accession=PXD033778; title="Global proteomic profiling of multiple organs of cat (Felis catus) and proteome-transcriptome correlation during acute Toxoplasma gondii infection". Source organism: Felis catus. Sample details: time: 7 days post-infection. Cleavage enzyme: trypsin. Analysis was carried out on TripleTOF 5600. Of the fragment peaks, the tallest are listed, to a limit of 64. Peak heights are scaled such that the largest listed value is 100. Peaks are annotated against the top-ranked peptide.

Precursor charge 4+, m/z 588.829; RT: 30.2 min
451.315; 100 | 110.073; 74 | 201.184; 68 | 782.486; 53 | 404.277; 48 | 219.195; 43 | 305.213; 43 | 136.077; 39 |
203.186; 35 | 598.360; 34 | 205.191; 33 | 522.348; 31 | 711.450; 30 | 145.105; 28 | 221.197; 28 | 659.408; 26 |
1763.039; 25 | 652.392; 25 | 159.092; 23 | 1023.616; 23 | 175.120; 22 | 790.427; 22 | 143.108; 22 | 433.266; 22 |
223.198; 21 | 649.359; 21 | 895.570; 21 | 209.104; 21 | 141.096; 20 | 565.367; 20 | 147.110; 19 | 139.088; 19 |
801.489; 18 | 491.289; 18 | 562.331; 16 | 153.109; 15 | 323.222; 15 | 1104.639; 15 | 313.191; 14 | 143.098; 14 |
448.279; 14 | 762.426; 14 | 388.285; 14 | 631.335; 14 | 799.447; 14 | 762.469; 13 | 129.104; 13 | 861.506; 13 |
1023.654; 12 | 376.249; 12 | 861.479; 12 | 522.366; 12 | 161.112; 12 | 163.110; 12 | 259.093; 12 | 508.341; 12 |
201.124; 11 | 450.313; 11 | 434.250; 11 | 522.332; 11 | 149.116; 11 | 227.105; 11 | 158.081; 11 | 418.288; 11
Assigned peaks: 451.315 is y(1), 565.367 is y(2), 652.392 is y(3), 799.447 is y(4), 404.277 is b(1), 598.360 is b(3), 711.450 is b(4), 782.486 is b(5), 895.570 is b(6), 448.279 is b(6)++, 1023.616 is b(7), 110.073 is immonium H, 305.213 is tag ion
Call: (+304.21)-VHGLALQISENSFSNK(+304.21)
Certainty: high, 99%
Matched intensity: 34%
Bond coverage: 10 of 15
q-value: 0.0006
Taxon: Felis catus
Precursor neutral mass: 2351.287 Da
Order not shown by the fragments: H2-G3, I8-S12